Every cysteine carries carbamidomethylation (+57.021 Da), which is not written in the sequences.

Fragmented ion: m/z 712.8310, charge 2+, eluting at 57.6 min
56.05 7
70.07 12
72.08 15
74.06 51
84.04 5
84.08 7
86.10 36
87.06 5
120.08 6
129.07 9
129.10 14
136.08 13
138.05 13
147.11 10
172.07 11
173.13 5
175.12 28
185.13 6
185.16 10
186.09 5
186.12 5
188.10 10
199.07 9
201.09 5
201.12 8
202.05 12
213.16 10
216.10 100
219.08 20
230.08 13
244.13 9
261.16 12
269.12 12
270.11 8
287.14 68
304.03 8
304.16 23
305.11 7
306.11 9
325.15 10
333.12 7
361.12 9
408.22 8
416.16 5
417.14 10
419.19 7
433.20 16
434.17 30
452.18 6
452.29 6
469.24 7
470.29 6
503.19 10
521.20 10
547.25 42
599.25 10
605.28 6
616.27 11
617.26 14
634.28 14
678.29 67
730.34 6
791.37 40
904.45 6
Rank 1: TNAM[+15.9949]SLIMNEER
Estimated confidence: firm, 99%
Other contenders: none
Modifications: oxidation on M4
Chemical formula: C56H97N17O22S2
Calculated mass: 1423.6436 Da
Error: +2.7 ppm
Explained intensity: 72%
Backbone bonds with an ion: 10 of 11
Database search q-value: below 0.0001
From protein: Fatty acid synthase subunit beta, fungi type (CNAG_02099, J9VVH4)
Labelled peaks:
56.05 7 ?
70.07 12 ?
72.08 15 ?
74.06 51 a1
84.04 5 immonium E-18
84.08 7 ?
86.10 36 immonium L/I
87.06 5 immonium N
120.08 6 ?
129.07 9 ?
129.10 14 ?
136.08 13 ?
138.05 13 ?
147.11 10 ?
172.07 11 ?
173.13 5 int. SL-28
175.12 28 y1
185.13 6 ?
185.16 10 ?
186.09 5 int. NA
186.12 5 ?
188.10 10 a2
199.07 9 b2-17
201.09 5 ?
201.12 8 int. SL
202.05 12 ?
213.16 10 ?
216.10 100 b2
219.08 20 int. AM[+15.9949]
230.08 13 ?
244.13 9 ?
261.16 12 ?
269.12 12 b3-18
270.11 8 b3-17
287.14 68 b3
304.03 8 ?
304.16 23 y2
305.11 7 ?
306.11 9 int. AM[+15.9949]S
325.15 10 ?
333.12 7 int. NAM[+15.9949]
361.12 9 ?
408.22 8 ?
416.16 5 b4-18
417.14 10 b4-17
419.19 7 int. AM[+15.9949]SL
433.20 16 y3
434.17 30 b4
452.18 6 ?
452.29 6 ?
469.24 7 ?
470.29 6 ?
503.19 10 b5-18
521.20 10 b5
547.25 42 y4
599.25 10 ?
605.28 6 y10(2+)
616.27 11 b6-18
617.26 14 b6-17
634.28 14 b6
678.29 67 y5
730.34 6 b7-17
791.37 40 y6
904.45 6 y7

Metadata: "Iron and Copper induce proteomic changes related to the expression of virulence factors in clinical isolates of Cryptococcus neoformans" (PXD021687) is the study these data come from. Sample: Cryptococcus neoformans VNI. Experimental condition: strain: clinical isolate 2807 (VNI); material: cytoplasmic protein extract of yeast cells; medium: minimal medium. The enzyme used for digestion was trypsin. MS instrument: Q Exactive HF.